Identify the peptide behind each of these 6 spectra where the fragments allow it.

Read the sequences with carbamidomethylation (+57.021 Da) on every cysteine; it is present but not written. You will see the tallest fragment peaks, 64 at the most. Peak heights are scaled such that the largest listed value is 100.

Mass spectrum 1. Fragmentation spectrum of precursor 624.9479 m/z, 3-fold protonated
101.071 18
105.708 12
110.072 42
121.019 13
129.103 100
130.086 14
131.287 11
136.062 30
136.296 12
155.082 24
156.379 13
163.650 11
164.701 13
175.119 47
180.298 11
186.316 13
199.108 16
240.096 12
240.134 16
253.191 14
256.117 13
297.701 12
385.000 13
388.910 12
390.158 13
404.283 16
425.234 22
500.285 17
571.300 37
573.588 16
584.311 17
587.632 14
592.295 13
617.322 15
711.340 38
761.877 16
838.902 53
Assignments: no assignments
First choice: no peptide assigned

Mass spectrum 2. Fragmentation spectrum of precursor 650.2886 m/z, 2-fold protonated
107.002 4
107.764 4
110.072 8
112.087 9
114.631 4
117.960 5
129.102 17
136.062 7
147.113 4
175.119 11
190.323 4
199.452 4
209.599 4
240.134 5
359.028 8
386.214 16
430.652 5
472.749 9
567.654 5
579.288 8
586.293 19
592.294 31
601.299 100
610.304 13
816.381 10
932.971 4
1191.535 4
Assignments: {"y1 +R": 175.12, "y4 +KFC": 610.30, "b3 +QEK": 386.21, "y6-H3PO4": 816.38, "y7-H3PO4++": 472.75, "b5-H3PO4": 592.29, "prec-H3PO4++": 601.30, "imm H": 110.07, "imm R-NH3": 112.09}
First choice: QEKHS(+79.97)KFCR
Confidence: high, 99%
Competing matches: n/a
Modifications: phosphorylation on S5 | Source protein: Major intrinsically disordered NOTCH2-binding receptor 1-like (MINAR2, P59773) | Position in protein: 159-167

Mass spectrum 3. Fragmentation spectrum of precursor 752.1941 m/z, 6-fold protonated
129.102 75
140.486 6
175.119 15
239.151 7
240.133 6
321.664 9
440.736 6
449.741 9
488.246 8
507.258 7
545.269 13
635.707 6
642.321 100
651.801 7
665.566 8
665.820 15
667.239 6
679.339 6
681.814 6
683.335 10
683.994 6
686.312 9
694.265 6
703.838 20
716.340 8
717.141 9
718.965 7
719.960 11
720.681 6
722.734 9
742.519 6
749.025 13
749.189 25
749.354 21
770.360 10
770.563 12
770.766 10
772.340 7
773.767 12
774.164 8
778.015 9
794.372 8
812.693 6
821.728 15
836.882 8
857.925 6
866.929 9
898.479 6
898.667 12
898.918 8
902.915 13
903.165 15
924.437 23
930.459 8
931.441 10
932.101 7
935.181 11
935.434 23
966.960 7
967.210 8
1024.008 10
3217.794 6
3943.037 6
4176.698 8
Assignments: no assignments
First choice: none found

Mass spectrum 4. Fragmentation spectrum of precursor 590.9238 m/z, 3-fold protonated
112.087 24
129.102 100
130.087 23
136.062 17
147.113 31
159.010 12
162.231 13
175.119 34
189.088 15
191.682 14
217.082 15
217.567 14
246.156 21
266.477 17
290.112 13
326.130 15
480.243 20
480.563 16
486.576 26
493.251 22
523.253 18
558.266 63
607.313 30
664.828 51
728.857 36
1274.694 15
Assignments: no assignments
First choice: none found

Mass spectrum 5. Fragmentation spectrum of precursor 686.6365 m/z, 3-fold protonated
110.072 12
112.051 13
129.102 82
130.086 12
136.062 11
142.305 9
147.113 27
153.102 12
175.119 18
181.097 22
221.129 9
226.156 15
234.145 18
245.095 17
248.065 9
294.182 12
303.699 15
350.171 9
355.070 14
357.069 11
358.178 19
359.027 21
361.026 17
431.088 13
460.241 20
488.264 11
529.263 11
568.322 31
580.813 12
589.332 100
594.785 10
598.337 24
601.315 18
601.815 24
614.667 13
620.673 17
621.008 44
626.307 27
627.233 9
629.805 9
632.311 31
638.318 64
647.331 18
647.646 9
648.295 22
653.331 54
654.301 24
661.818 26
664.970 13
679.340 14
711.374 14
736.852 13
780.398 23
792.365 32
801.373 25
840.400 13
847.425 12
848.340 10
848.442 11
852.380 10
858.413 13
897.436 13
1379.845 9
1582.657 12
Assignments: no assignments
First choice: not identified

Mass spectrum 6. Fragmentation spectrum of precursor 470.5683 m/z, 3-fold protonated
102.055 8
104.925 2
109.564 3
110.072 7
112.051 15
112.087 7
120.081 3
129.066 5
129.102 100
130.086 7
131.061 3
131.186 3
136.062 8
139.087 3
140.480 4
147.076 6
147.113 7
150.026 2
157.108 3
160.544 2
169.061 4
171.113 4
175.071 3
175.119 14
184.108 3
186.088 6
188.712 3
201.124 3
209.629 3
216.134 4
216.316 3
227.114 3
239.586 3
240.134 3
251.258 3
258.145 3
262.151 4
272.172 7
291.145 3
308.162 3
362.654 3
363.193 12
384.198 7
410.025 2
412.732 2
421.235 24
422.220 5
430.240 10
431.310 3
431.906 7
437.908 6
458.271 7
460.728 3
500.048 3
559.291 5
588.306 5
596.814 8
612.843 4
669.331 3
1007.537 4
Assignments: no assignments
First choice: unidentified

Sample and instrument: This sample is of Homo sapiens origin. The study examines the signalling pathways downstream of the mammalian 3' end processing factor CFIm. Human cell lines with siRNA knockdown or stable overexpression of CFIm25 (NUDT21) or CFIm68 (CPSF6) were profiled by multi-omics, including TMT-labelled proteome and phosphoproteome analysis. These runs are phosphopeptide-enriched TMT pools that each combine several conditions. The mass spectrometer used for acquisition was Q Exactive HF.